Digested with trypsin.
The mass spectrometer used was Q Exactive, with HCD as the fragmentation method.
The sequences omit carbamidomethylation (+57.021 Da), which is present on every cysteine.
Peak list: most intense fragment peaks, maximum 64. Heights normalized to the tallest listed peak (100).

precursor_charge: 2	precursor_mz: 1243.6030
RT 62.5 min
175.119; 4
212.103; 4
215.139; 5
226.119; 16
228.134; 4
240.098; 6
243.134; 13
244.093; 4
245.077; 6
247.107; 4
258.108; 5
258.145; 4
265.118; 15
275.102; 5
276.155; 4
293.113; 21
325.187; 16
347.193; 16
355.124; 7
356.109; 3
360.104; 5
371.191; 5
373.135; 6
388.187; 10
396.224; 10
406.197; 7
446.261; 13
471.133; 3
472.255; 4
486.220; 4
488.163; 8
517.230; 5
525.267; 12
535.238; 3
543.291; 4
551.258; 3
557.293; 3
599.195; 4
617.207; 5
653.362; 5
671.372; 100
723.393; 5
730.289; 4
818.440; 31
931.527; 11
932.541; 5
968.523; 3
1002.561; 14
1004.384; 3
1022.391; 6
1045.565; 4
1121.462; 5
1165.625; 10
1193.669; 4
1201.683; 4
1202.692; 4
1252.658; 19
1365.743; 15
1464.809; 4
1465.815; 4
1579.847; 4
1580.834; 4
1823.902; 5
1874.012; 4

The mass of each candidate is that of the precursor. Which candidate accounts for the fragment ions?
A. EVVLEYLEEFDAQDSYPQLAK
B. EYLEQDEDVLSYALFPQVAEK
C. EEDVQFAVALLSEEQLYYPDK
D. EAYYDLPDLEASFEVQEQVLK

Best fit: B
Number of matched b and y ions: 0 for A, 18 for B, 0 for C and 0 for D.

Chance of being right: 99%
Peak annotations: LE-CO internal 215.14 | PQ internal 226.12 | QV internal 228.13 | EQ-H2O internal 240.10 | LE internal 243.13 | QD internal 244.09 | DE internal 245.08 | EQ internal 258.11 | y2-H2O 258.15 | a2 265.12 | b2-H2O 275.10 | y2 276.16 | b2 293.11 | PQV internal 325.19 | y3 347.19 | EQD-H2O internal 355.12 | DED internal 360.10 | LEQ internal 371.19 | EQD internal 373.14 | b3-H2O 388.19 | PQVA internal 396.22 | b3 406.20 | y4 446.26 | FPQV internal 472.26 | LEQD internal 486.22 | QDED internal 488.16 | b4-H2O 517.23 | PQVAE internal 525.27 | b4 535.24 | y5-NH3 557.29 | y6-H2O 653.36 | y6 671.37 | y7 818.44 | y8 931.53 | y9 1002.56 | b8-H2O 1004.38 | b8 1022.39 | b9 1121.46 | y10 1165.63 | y11 1252.66 | y12 1365.74 | y13 1464.81 | y13 13C 1465.82 | y14 1579.85 | y16 1823.90